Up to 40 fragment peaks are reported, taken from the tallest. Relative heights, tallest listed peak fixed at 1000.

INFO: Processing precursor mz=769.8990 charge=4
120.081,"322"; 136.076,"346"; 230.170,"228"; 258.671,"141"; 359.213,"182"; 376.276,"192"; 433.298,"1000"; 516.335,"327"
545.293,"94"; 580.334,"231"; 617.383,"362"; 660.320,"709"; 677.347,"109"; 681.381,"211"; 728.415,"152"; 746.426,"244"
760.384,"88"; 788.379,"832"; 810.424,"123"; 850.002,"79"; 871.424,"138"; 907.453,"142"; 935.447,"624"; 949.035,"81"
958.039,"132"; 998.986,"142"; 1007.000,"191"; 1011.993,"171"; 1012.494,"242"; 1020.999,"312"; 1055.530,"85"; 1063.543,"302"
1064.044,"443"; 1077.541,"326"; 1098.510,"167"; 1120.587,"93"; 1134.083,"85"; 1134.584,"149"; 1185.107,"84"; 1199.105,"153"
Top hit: (+229.16)-EWDQFYSETLGRPTTLIETM(+15.99)GK(+229.16)
Assignment confidence: very strong
Modifications: a TMT 6/10/11-plex tag on the N-terminus, oxidation on M20 and a TMT 6/10/11-plex tag on K22
Explained intensity: 78%
From protein: UDP-glucuronosyltransferase (Ugt2b35, Q8BJL9)
Protein positions: 231-252
Species: Mus musculus
Precursor neutral mass: 3075.567 Da
Residues whose order the peaks leave open: S7-G11, P13-T15
Peak labels: 376.28 (y1), 433.30 (y2), 580.33 (y3), 681.38 (y4), 810.42 (y5), 746.43 (y11 2+), 359.21 (b1), 545.29 (b2), 660.32 (b3), 788.38 (b4), 935.45 (b5), 1098.51 (b6), 871.42 (b12 2+), 1021.00 (b15 2+), 1077.54 (b16 2+), 1134.08 (b17 2+), 516.34 (y3-CH4SO), 617.38 (y4-CH4SO), 1011.99 (b15-H2O 2+), 1012.49 (b15-NH3 2+), 760.38 (a4), 907.45 (a5), 120.08 (imm F), 136.08 (imm Y), 230.17 (cleaved tag), 1134.58 (b17 2+ M+1)

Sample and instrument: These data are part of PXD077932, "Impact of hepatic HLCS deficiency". Sample species: Mus musculus. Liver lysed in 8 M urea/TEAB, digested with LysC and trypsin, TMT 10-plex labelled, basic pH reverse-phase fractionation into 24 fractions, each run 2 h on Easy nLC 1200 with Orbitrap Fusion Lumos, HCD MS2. Recorded for this sample: run type: fraction series; material: liver; genotype: Hlcs floxed; time: 24 h fasted; tmt mix: eGFP-injected control and iCre-injected Hlcs liver knockout; fraction: 6. Enzyme used for proteolysis: trypsin. The instrument was Orbitrap Fusion Lumos, and the fragmentation method was HCD.